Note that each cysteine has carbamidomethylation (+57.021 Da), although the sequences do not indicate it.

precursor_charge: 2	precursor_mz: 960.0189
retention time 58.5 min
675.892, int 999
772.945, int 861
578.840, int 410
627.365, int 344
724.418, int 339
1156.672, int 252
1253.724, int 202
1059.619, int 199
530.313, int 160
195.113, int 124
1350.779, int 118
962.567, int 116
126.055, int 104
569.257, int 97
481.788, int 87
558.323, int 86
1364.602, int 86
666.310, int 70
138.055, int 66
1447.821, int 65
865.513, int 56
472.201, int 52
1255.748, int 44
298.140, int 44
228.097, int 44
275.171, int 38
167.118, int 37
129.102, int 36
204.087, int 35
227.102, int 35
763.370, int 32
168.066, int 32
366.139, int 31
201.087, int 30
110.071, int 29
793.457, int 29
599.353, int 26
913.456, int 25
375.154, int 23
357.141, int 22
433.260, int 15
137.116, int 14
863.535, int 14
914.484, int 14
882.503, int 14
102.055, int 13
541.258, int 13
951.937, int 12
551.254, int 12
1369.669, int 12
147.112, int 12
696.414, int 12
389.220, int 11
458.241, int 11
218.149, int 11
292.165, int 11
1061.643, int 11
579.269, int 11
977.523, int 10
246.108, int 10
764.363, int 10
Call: SSAEPPPPPPPPPLPSVGAK
Chance of being right: 99%
Mods: none | Mass error: +1.7 ppm | Bonds covered: 13 of 19 | Taxon: Homo sapiens
Interpreted peaks: 102.055 -> E immonium, 129.102 -> y1-18, 147.112 -> y1, 167.118 -> int(PP-28), 195.113 -> int(PP), 201.087 -> int(AE), 218.149 -> y2, 227.102 -> int(EP), 228.097 -> b3-18, 246.108 -> b3, 275.171 -> y3, 292.165 -> int(PPP), 298.140 -> int(AEP), 357.141 -> b4-18, 375.154 -> b4, 389.220 -> int(PPPP), 472.201 -> b5, 481.788 -> y10^2+, 530.313 -> y11^2+, 541.258 -> a6, 558.323 -> y6, 569.257 -> b6, 578.840 -> y12^2+, 599.353 -> int(PPPPPL), 627.365 -> y13^2+, 666.310 -> b7, 675.892 -> y14^2+, 724.418 -> y15^2+, 772.945 -> y16^2+, 865.513 -> y9, 962.567 -> y10, 1059.619 -> y11, 1156.672 -> y12, 1253.724 -> y13, 1350.779 -> y14, 1447.821 -> y15

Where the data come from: The sample analysed here came from Homo sapiens. Sample conditions: extract: whole proteome; method: triplex SILAC (light/medium/heavy), basic reversed-phase fractionation, Q Exactive; silac mix: light DMSO, medium lenalidomide 1 uM, heavy lenalidomide 10 uM; fraction: 01. Peptide fragmentation: HCD.